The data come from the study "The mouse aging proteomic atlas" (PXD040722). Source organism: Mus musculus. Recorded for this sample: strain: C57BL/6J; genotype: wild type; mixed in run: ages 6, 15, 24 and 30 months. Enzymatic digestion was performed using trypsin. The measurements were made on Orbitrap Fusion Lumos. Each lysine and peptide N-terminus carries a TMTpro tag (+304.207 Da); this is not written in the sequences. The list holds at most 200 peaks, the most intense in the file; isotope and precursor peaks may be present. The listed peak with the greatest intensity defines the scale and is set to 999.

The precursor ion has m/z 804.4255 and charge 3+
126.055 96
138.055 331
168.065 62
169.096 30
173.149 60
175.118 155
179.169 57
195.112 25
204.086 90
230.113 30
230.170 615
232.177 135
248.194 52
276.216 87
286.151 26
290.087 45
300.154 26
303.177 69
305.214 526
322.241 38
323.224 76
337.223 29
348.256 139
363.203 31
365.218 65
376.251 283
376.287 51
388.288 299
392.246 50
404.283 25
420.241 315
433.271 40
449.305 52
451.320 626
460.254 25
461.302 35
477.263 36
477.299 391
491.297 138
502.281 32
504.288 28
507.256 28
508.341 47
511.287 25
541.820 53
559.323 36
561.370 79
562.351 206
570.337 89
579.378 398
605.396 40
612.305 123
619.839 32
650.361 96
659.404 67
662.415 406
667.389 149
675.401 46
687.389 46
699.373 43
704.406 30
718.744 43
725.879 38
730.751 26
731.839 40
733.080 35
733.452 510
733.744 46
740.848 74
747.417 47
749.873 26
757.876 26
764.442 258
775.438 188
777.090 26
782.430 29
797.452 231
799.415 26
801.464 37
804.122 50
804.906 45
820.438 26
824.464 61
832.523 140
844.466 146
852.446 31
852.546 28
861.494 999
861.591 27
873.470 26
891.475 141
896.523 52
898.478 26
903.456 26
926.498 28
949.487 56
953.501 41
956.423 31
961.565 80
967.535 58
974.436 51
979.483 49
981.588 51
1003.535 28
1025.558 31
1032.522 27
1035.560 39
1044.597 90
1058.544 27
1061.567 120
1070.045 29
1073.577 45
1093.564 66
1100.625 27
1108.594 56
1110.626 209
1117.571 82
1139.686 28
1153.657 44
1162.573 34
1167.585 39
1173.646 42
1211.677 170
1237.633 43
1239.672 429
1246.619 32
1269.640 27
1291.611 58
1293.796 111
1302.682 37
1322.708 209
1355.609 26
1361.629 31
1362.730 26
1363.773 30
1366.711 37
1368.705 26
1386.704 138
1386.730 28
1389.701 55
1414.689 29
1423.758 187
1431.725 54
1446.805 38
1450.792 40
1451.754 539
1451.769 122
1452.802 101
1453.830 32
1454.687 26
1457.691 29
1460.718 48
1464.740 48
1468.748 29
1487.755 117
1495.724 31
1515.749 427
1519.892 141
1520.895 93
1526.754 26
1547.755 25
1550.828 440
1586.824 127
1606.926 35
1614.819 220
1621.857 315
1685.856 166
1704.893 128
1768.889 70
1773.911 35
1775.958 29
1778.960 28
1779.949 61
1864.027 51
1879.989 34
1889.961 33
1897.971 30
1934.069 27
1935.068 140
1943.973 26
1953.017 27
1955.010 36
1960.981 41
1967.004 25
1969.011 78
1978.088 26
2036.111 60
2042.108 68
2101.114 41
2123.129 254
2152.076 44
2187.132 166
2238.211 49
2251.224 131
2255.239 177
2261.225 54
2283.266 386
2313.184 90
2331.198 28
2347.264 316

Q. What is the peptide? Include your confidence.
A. DKEEEM(ox)EVAM(ox)QK
Conf.: 0.99
Also possible: none found

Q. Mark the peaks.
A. y1 451.32, y2 579.38, y4 797.45, y5 896.52, y6 1025.56, b1 420.24, b2 852.55, b3 981.59, b3(2+) 491.30, b4 1110.63, b5 1239.67, b6 1386.70, b7 1515.75, b8 1614.82, b9 1685.86, y2-H2O 561.37, y2-NH3 562.35, y3-CH4SO 662.42, y4-CH4SO 733.45, y5-CH4SO 832.52, y6-CH4SO 961.57, y7-CH4SO 1108.59, y10-CH4SO 1495.72, b6-CH4SO 1322.71, b6-H2O 1368.71, b7-CH4SO 1451.75, b8-CH4SO 1550.83, b9-CH4SO 1621.86, b10-CH4SO 1768.89, a1 392.25, a5 1211.68, a7 1487.76, a8 1586.82, int(EVA) 300.15, int(KEEE) 820.44, tag ion 305.21

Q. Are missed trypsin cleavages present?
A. The peptide has 1, after K2.

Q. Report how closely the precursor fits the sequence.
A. From the calculated m/z, 804.4253, an error of +0.2 ppm follows.

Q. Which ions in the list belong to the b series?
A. b1, b2, b3, b4, b5, b6, b7, b8 and b9.

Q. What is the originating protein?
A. Serine/threonine-protein kinase MRCK beta (Cdc42bpb, Q7TT50), residues 600 to 611.